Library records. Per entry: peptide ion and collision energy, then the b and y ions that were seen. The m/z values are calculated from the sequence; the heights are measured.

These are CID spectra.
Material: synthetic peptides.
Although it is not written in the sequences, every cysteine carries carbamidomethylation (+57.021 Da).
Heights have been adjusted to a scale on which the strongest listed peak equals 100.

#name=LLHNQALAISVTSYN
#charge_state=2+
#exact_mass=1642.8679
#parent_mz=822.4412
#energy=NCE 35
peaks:
296.12 ... 4.00 <y2>
383.16 ... 4.00 <y3>
484.20 ... 15.00 <y4>
487.79 ... 1.00 <b9^2>
531.31 ... 2.00 <b10^2>
580.84 ... 1.00 <b11^2>
583.27 ... 5.00 <y5>
606.34 ... 4.00 <b5>
631.37 ... 9.00 <b12^2>
670.30 ... 27.00 <y6>
674.88 ... 4.00 <b13^2>
677.37 ... 7.00 <b6>
756.41 ... 15.00 <b14^2>
765.90 ... 6.00 <y14^2>
783.39 ... 9.00 <y7>
790.46 ... 25.00 <b7>
854.43 ... 7.00 <y8>
861.49 ... 20.00 <b8>
967.51 ... 3.00 <y9>
974.58 ... 100.00 <b9>
1038.55 ... 1.00 <y10>
1061.61 ... 12.00 <b10>
1160.68 ... 21.00 <b11>
1261.73 ... 12.00 <b12>
1348.76 ... 3.00 <b13>

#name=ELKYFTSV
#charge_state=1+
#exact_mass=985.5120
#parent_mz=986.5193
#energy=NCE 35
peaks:
306.17 ... 1.00 <y3>
371.23 ... 7.00 <b3>
453.23 ... 4.00 <y4>
534.29 ... 73.00 <b4>
616.30 ... 15.00 <y5>
681.36 ... 100.00 <b5>
744.39 ... 71.00 <y6>
782.41 ... 83.01 <b6>
857.48 ... 22.00 <y7>
869.44 ... 93.02 <b7>

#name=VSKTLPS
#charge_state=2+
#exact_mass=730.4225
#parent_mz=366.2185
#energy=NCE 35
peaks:
187.11 ... 37.50 <b2>
203.10 ... 92.48 <y2>
313.70 ... 50.00 <b6^2>
315.20 ... 5.00 <b3>
316.19 ... 7.50 <y3>
416.25 ... 5.00 <b4>
417.23 ... 2.50 <y4>
529.33 ... 75.00 <b5>
545.33 ... 92.48 <y5>
632.36 ... 100.00 <y6>

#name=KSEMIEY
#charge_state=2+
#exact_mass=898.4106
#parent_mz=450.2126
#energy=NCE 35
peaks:
182.08 ... 42.99 <y1>
311.12 ... 15.00 <y2>
345.18 ... 3.00 <b3>
359.68 ... 4.00 <b6^2>
424.21 ... 4.00 <y3>
476.22 ... 6.00 <b4>
555.25 ... 3.00 <y4>
589.30 ... 38.99 <b5>
718.34 ... 100.00 <b6>
771.32 ... 1.00 <y6>